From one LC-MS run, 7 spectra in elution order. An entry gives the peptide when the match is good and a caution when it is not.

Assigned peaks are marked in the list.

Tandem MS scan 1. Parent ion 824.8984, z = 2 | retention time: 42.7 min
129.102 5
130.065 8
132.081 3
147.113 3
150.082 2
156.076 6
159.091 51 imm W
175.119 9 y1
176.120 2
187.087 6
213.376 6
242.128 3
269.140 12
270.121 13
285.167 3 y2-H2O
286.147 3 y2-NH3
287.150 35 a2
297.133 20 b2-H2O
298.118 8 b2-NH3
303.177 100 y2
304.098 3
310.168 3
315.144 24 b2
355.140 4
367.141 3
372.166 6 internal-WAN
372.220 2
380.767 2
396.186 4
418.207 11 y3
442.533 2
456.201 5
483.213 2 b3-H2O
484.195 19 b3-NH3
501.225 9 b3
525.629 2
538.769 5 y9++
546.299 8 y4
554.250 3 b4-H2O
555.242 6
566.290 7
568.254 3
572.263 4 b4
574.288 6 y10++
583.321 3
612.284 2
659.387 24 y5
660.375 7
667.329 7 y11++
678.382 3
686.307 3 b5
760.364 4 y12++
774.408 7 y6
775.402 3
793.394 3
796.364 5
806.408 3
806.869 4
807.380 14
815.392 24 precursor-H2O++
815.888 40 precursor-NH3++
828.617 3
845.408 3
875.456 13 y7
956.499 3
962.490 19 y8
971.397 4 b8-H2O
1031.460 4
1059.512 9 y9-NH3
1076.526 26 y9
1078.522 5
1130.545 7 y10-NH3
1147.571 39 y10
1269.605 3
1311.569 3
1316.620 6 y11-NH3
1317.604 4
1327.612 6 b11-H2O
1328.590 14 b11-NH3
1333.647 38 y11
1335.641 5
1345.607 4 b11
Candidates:
#1 QWWANSTDLKDQR with an M+1 precursor: 0.99

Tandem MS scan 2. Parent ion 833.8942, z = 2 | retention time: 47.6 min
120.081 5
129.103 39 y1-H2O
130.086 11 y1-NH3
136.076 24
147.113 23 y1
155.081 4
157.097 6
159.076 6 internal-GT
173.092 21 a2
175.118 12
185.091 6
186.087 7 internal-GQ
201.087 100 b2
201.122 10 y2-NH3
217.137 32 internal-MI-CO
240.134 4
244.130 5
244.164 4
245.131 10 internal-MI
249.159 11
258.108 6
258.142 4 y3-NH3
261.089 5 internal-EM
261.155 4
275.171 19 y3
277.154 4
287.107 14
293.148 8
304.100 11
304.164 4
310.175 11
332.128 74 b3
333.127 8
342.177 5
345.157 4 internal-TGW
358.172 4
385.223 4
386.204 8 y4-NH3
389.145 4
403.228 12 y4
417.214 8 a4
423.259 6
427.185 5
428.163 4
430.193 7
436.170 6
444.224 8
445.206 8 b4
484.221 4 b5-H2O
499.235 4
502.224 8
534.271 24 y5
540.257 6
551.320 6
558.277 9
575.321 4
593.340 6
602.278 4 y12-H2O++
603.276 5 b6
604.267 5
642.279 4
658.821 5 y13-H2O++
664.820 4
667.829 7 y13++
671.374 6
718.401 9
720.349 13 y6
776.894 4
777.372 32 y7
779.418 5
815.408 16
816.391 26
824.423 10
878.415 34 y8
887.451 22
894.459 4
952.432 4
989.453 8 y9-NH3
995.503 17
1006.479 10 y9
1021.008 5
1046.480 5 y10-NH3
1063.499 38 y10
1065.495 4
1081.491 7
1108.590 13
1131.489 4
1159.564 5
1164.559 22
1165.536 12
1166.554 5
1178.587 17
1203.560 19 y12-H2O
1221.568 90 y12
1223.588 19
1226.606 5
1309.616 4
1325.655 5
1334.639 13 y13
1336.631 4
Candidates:
#1 AEMIGTGQTGWMQGAK with an M+1 precursor: 0.99

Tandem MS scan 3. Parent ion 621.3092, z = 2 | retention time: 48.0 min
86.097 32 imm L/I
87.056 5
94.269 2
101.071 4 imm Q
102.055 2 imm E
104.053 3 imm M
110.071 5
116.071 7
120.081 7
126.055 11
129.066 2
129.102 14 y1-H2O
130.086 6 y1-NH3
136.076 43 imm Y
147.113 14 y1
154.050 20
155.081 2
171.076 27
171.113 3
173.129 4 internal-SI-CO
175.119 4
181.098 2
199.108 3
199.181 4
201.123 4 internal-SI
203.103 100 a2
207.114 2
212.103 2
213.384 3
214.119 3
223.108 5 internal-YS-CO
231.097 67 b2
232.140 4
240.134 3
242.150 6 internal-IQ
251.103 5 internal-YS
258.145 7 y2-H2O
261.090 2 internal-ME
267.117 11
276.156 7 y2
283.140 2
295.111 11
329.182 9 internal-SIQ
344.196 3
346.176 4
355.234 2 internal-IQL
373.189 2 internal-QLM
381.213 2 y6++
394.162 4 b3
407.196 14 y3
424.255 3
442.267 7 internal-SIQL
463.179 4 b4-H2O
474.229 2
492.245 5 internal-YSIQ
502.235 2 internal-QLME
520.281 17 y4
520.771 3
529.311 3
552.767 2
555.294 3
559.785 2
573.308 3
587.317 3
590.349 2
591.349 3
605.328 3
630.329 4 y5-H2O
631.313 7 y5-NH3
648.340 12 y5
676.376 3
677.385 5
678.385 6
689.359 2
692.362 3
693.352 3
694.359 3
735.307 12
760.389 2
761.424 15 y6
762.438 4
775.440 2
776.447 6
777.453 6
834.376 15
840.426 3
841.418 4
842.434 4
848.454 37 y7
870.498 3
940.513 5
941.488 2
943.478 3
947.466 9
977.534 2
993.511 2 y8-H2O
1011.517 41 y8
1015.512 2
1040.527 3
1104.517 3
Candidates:
#1 SE[Methyl]YSIQLMEK: 0.85

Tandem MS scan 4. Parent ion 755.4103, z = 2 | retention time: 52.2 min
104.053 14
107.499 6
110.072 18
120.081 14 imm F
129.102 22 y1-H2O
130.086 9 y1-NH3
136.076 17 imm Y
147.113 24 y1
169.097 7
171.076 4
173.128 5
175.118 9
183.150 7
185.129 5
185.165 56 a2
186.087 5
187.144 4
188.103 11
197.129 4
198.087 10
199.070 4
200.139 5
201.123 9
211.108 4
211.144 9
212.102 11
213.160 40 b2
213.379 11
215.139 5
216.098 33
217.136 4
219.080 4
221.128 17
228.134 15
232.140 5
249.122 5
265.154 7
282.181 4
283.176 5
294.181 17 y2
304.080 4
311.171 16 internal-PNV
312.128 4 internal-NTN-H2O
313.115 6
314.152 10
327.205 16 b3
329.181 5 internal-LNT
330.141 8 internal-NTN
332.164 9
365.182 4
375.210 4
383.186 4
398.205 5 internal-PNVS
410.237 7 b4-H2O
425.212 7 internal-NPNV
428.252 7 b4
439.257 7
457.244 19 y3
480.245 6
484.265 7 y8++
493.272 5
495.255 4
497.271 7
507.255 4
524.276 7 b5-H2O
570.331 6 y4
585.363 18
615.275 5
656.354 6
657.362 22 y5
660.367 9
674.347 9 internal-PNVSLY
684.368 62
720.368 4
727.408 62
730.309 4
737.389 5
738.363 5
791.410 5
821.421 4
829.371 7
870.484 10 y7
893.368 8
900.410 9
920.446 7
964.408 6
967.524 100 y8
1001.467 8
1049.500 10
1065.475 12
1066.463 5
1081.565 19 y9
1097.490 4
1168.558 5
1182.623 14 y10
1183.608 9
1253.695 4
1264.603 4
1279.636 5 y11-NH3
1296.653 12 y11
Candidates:
#1 VLNTNPNVSLYFK with an M+1 precursor: 0.99

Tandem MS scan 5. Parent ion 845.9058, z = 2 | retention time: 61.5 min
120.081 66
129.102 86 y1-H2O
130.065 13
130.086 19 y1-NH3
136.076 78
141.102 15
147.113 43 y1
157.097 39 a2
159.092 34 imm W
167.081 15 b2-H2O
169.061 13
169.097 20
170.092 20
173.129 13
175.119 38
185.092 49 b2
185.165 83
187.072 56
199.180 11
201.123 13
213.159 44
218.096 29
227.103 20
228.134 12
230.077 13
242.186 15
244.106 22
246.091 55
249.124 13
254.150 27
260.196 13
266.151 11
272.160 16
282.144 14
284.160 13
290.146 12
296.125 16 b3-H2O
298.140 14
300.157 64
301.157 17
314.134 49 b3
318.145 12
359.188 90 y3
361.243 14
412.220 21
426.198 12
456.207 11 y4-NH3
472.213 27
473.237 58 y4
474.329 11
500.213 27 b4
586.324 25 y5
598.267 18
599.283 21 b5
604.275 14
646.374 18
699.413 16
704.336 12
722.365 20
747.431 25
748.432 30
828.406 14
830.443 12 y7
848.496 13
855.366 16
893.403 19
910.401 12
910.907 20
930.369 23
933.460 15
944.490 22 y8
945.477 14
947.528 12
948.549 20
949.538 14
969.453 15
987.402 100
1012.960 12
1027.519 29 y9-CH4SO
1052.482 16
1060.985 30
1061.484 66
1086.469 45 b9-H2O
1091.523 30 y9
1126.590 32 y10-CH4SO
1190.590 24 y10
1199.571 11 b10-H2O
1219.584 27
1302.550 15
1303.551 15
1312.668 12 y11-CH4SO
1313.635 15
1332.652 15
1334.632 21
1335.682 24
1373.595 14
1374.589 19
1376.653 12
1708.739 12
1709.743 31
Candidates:
#1 SPEWVM[Oxidation]NMIINPDK with an M+1 precursor: 0.99

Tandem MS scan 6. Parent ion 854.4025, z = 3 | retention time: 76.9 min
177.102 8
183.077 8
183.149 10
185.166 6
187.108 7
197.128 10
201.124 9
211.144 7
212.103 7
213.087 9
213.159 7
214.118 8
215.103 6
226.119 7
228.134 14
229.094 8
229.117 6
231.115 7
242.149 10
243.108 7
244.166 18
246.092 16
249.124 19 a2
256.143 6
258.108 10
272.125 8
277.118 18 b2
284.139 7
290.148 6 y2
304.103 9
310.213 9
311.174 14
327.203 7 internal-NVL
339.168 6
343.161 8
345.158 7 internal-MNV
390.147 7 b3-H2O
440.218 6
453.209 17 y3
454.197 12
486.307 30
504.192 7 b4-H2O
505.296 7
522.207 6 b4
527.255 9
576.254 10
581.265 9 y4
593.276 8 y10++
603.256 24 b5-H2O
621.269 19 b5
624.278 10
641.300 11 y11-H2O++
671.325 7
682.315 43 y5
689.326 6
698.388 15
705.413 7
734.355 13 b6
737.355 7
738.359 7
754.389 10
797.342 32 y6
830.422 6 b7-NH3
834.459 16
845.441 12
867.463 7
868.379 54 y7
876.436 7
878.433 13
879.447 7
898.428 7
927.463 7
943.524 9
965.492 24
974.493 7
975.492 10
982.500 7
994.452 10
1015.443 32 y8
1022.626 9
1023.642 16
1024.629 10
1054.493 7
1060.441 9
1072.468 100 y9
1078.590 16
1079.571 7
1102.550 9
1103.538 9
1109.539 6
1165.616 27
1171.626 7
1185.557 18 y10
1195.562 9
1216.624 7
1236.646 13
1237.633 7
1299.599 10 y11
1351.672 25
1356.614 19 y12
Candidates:
#1 EFMNVLLNNQGNLGFADTQYDR with an M+2 precursor: 0.65
#2 EFMNVLLN[Deamidated]NQGNLGFADTQYDR with an M+1 precursor: 0.15
#3 EFMNVLLNN[Deamidated]QGNLGFADTQYDR with an M+1 precursor: 0.15

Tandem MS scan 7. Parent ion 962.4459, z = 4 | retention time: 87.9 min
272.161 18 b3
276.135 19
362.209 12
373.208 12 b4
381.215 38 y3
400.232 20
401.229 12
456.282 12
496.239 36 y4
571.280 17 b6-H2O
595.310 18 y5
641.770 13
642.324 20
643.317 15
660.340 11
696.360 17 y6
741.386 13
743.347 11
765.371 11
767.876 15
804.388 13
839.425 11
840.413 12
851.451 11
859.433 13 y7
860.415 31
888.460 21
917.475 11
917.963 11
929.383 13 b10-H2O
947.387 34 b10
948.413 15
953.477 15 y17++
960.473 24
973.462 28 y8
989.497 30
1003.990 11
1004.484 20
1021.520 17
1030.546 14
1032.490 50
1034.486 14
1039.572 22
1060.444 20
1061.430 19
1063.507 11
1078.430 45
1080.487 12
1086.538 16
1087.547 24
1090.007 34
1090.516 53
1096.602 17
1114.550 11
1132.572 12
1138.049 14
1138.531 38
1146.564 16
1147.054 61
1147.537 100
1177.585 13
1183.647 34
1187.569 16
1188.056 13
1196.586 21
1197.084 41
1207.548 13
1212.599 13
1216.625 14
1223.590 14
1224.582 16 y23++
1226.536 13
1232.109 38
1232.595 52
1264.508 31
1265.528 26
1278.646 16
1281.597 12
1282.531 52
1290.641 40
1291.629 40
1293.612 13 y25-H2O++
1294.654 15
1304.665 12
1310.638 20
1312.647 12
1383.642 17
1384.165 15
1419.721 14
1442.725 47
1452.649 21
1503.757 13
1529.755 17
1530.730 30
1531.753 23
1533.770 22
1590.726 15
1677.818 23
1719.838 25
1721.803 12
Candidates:
#1 TGITSEGDGEM[Oxidation]FGVAVNNGSSIADDKGFVNYTVDFSK with an M+2 precursor: 0.85

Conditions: The sample derives from Maribacter sp. MAR_2009_72. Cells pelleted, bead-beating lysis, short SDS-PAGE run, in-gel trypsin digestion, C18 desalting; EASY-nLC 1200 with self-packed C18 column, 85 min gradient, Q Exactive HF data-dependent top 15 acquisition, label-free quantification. Sample details: strain: MAR_2009_72 (DSM 29384); material: cells; medium: HaHa_100V with 0.3 g/L casamino acids; treatment: galactose; dose: 2 g/L; time: harvest at OD600 0.25. Enzyme used for proteolysis: trypsin. Peptides were fragmented with HCD and the spectra were recorded on Q Exactive HF.